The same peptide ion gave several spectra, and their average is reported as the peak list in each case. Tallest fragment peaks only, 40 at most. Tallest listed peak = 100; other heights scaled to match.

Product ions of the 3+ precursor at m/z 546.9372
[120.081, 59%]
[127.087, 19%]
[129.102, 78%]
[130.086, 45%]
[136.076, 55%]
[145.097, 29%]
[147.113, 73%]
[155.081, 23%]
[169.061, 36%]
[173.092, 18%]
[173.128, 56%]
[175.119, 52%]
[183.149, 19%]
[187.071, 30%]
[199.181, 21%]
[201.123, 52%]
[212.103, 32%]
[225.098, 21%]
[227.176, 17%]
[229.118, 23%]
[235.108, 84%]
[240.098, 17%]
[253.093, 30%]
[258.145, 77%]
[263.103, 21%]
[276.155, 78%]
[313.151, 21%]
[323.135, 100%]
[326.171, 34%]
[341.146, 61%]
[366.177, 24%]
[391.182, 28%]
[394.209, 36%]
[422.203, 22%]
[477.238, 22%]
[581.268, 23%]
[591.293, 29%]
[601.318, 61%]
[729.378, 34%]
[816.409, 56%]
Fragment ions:
mz,ion
147.113,y1 +K
276.155,y2 +E
391.182,y3 +D
601.318,y5 +PL
729.378,y7 +GA
816.409,y8 +S
477.238,y9²⁺ +H
591.293,y11²⁺ +LD
187.071,b2 +EG
129.102,y1-H2O
130.086,y1-NH3
258.145,y2-H2O
169.061,b2-H2O
240.098,b3-H2O
341.146,b4-H2O
145.097,int AT-CO
155.081,int AT-H2O
173.092,int AT
173.128,int TV-CO
201.123,int TV
225.098,int HS
229.118,int LD
253.093,int DH
313.151,int SGAP
326.171,int PLD
366.177,int LDH
Assignment: EGATVLDHSGAPLDEK
How sure: secure
Modified residues: none | Cleavages seen: 9 of 15

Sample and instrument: Origin (species): Escherichia coli. MS/MS fragmentation: HCD.